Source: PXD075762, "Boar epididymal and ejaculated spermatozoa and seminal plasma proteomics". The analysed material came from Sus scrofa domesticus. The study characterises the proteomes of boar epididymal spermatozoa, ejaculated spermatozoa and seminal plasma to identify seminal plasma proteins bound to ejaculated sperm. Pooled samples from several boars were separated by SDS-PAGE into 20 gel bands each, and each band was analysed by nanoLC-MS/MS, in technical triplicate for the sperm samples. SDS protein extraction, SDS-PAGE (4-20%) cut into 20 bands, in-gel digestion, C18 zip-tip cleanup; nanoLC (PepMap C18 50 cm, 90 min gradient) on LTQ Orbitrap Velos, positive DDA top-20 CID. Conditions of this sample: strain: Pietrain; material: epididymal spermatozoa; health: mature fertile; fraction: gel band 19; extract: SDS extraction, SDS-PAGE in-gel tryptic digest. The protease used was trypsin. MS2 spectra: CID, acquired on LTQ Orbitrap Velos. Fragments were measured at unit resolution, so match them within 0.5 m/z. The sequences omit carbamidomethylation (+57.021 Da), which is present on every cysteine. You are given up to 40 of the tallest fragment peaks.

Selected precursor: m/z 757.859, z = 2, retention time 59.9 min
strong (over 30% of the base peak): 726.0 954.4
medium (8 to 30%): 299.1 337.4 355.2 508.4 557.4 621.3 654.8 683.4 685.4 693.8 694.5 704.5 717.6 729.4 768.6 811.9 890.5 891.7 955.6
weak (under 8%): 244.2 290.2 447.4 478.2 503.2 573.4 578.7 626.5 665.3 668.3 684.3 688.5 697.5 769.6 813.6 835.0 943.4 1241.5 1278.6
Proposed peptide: (ac)-M(ox)ENKWFLSM(ox)VR (prob. 0.98)
Modified residues: acetylation on the N-terminus, oxidation on M1 and oxidation on M9 | Bonds covered: 5 of 10 | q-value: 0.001
Fragment matches: 508.4 -> y4; 621.3 -> y5; 768.6 -> y6; 954.4 -> y7; 1241.5 -> b9; 729.4 -> b5-18; 769.6 -> y6 iso1; 955.6 -> y7 iso1